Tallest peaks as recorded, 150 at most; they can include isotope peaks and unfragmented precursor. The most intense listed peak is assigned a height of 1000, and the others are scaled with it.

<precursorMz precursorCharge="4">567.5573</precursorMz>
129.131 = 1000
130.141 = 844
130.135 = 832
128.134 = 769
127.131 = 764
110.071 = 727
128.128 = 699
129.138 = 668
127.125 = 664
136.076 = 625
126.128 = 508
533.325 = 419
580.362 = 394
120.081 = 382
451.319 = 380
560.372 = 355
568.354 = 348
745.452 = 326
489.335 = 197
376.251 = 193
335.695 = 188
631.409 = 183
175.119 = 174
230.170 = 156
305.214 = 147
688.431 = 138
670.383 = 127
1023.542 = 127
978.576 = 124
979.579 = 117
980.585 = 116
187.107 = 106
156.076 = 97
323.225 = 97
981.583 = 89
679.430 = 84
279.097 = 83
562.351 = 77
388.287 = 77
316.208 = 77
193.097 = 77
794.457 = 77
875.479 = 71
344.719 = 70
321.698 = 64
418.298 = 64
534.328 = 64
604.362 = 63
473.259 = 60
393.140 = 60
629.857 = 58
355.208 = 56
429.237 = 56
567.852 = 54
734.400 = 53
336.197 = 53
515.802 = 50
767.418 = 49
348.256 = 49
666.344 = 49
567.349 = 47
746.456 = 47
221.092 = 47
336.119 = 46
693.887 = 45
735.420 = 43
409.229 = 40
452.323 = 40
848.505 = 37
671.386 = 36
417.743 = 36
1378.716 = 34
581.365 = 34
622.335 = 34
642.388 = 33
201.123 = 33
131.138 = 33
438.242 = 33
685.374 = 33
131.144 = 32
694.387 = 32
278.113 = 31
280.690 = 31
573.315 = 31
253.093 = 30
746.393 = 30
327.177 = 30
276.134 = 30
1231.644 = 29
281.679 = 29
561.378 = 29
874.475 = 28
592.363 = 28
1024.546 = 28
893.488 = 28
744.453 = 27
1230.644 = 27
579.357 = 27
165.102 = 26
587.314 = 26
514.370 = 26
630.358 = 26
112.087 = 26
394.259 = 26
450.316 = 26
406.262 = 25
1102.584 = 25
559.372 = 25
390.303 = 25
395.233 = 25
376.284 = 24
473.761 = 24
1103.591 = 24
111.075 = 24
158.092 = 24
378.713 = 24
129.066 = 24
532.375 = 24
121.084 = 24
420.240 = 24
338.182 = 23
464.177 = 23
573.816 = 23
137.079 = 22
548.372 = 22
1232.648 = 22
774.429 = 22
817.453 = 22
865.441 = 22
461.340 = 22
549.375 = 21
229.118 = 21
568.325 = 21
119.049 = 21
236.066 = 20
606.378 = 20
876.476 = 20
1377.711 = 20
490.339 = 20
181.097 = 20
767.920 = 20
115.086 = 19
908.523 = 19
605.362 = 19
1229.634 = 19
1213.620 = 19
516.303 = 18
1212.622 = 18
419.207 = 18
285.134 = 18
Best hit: (tmtpro)-IDHFQLDNEK(tmtpro)PM(ox)R [95%]
Modifications: a TMTpro tag on the N-terminus, a TMTpro tag on K10 and oxidation on M12 | Formula: C87[13C]14H161N23[15N]4O29S | Calculated mass: 2266.2025 Da | Explained intensity: 56% | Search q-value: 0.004 | Source protein: Coiled-coil domain-containing protein 80 (CCDC80, Q76M96) | Position in protein: 673-685 | Neutral mass: 2266.200 Da | Residues whose order the peaks leave open: L6-D7, N8-K10, P11-M12
Ion assignments: reporter ion = 129.131, reporter ion = 130.141, reporter ion = 130.135, reporter ion = 128.134, reporter ion = 127.131, imm H = 110.071, reporter ion = 128.128, reporter ion = 129.138, reporter ion = 127.125, reporter ion = 126.128, b2 = 533.325, imm F = 120.081, b3++ = 335.695, y1 = 175.119, cleaved tag = 305.214, b3 = 670.383, b1 = 418.298, b2 M+1 = 534.328, b5++ = 473.259, y3-CH4SO = 355.208, b3++ M+1 = 336.197, b4++ = 409.229, b3 M+1 = 671.386, y4-NH3++ = 417.743, a3 = 642.388, reporter ion = 131.138, reporter ion = 131.144, b7++ = 587.314, imm R-NH3 = 112.087, a1 = 390.303, b5++ M+1 = 473.761, imm H M+1 = 111.075, y1-NH3 = 158.092, imm F M+1 = 121.084, b4 = 817.453, y3 = 419.207
Likely co-fragmented peptide: (tmtpro)-ALAAGGYDVEK(tmtpro), charge 3, m/z 567.99; its peaks: y1 = 451.319, b2 = 489.335, b3 = 560.372, y2 = 580.362, b4 = 631.409, y3 = 679.430, b5 = 688.431, b6 = 745.452, y4 = 794.457, b8 = 1023.542

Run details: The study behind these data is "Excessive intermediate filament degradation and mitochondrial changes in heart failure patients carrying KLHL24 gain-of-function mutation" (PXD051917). The sample derives from Homo sapiens. Enzyme used for proteolysis: trypsin. Spectra were recorded on Orbitrap Exploris 480 using HCD fragmentation.